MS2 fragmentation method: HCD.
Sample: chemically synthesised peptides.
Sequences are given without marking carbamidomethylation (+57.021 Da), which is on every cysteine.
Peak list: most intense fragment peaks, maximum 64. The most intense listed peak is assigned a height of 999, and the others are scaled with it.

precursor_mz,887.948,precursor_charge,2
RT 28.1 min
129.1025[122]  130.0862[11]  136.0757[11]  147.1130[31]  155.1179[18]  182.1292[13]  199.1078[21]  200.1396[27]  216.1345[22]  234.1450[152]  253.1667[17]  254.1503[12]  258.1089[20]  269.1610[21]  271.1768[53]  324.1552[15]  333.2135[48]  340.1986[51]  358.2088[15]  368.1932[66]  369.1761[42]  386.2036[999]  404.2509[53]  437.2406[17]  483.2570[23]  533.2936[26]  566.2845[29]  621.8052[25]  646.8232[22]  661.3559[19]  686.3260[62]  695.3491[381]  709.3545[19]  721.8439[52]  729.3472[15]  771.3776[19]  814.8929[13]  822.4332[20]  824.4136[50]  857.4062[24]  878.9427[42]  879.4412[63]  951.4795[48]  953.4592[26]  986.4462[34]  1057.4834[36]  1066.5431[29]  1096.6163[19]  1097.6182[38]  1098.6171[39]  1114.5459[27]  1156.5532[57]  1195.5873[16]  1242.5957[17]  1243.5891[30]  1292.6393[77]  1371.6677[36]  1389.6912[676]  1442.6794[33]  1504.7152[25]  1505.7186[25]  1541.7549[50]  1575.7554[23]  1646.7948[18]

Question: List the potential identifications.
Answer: KAADPPELEYQEAVSK
ID confidence: confident, 99%
Other contenders: nothing close

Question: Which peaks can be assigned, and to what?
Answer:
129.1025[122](y1-H2O+)  130.0862[11](y1-NH3+)  136.0757[11](imm Y)  147.1130[31](y1+)  155.1179[18](?)  182.1292[13](b2-H2O+)  199.1078[21](?)  200.1396[27](b2+)  216.1345[22](y2-H2O+)  234.1450[152](y2+)  253.1667[17](b3-H2O+)  254.1503[12](b3-NH3+)  258.1089[20](int. QE)  269.1610[21](?)  271.1768[53](b3+)  324.1552[15](int. PPE)  333.2135[48](y3+)  340.1986[51](?)  358.2088[15](a4+)  368.1932[66](b4-H2O+)  369.1761[42](b4-NH3+)  386.2036[999](b4+)  404.2509[53](y4+)  437.2406[17](int. PPEL)  483.2570[23](b5+)  533.2936[26](y5+)  566.2845[29](int. PPELE)  621.8052[25](b11++)  646.8232[22](y11++)  661.3559[19](y6+)  686.3260[62](b12++)  695.3491[381](y12++)  709.3545[19](b7+)  721.8439[52](b13++)  729.3472[15](int. PPELEY)  771.3776[19](b14++)  814.8929[13](b15++)  822.4332[20](b8+)  824.4136[50](y7+)  857.4062[24](?)  878.9427[42](p-H2O++)  879.4412[63](p-NH3++)  951.4795[48](b9+)  953.4592[26](y8+)  986.4462[34](?)  1057.4834[36](?)  1066.5431[29](y9+)  1096.6163[19](?)  1097.6182[38](?)  1098.6171[39](?)  1114.5459[27](b10+)  1156.5532[57](?)  1195.5873[16](y10+)  1242.5957[17](b11+)  1243.5891[30](?)  1292.6393[77](y11+)  1371.6677[36](?)  1389.6912[676](y12+)  1442.6794[33](b13+)  1504.7152[25](y13+)  1505.7186[25](y13+ 13C)  1541.7549[50](b14+)  1575.7554[23](y14+)  1646.7948[18](y15+)

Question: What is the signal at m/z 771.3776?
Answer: mz=771.3776; ion=b14++; description=the first 14 residues (KAADPPELEYQEAV), charge 2+